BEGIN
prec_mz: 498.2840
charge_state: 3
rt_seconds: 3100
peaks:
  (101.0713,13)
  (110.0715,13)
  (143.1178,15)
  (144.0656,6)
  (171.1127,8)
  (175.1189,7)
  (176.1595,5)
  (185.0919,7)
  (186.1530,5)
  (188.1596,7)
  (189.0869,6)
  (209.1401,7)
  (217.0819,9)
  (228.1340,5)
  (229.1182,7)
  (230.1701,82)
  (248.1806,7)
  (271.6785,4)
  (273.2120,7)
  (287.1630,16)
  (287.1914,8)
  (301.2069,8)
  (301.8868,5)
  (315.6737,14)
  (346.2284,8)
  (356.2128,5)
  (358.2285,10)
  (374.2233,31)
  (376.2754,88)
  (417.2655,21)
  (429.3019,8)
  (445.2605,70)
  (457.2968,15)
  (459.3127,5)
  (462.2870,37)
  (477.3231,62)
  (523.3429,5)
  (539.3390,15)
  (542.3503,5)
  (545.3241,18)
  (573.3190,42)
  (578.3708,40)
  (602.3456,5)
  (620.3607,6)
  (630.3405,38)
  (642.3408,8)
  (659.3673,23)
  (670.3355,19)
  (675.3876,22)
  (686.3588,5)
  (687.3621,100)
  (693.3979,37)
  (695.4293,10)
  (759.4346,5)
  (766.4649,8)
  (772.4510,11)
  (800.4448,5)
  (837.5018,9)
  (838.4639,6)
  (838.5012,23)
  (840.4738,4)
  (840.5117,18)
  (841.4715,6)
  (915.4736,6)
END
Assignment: [TMT6plex]-GSAQGGLDTTK[TMT6plex]
Match confidence: confident, 99%
Next best: none in contention
Molecular formula: C57[13C]8H111N15[15N]2O22
Precursor mass error: +0.2 ppm
From protein: Perilipin-4 (Plin4, O88492)
Protein's organism: Mus musculus
Interpreted peaks:
* 376.2754 = y1
* 477.3231 = y2
* 578.3708 = y3
* 693.3979 = y4
* 287.1914 = b1
* 374.2233 = b2
* 445.2605 = b3
* 573.3190 = b4
* 630.3405 = b5
* 687.3621 = b6
* 800.4448 = b7
* 915.4736 = b8
* 459.3127 = y2-H2O
* 675.3876 = y4-H2O
* 356.2128 = b2-H2O
* 670.3355 = b6-NH3
* 346.2284 = a2
* 417.2655 = a3
* 545.3241 = a4
* 602.3456 = a5
* 659.3673 = a6
* 772.4510 = a7
* 143.1178 = int. GL-CO
* 171.1127 = int. GL
* 189.0869 = int. DT-CO
* 217.0819 = int. DT
* 228.1340 = int. GGL
* 229.1182 = int. LD
* 101.0713 = imm Q
* 230.1701 = tag ion

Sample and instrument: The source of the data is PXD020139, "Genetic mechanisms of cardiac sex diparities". The sample material stems from Mus musculus. Recorded for this sample: material: heart; mixed conditions: sexes and strains or genotypes in one TMT set; fraction: 3. The digest was prepared with trypsin. Setup: Q Exactive HF, HCD.